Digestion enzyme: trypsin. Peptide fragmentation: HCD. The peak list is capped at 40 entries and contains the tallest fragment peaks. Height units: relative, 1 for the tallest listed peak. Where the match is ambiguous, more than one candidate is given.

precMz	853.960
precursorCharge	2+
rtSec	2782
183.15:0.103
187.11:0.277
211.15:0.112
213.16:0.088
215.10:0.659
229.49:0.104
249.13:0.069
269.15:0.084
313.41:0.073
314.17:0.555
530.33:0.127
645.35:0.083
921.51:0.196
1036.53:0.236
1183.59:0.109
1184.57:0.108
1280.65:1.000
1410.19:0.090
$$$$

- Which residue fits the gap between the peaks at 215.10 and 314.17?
  Delta = 99.07; match: valine (V) (residue mass 99.07).

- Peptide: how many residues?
  The peptide is 14 residues long.

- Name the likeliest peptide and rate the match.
  DVVLPFDYIDIEIR (secure)

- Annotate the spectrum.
  183.15: internal LP-CO, 187.11: a2, 211.15: internal LP, 215.10: b2, 314.17: b3, 530.33: y4, 645.35: y5, 921.51: y7, 1036.53: y8, 1183.59: y9, 1280.65: y10

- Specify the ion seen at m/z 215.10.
  The signal at m/z 215.10 corresponds to b2, namely the first 2 residues (DV), charge 1+.

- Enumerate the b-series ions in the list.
  b2 and b3.

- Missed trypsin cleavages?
  None.

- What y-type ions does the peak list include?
  y4, y5, y7, y8, y9 and y10.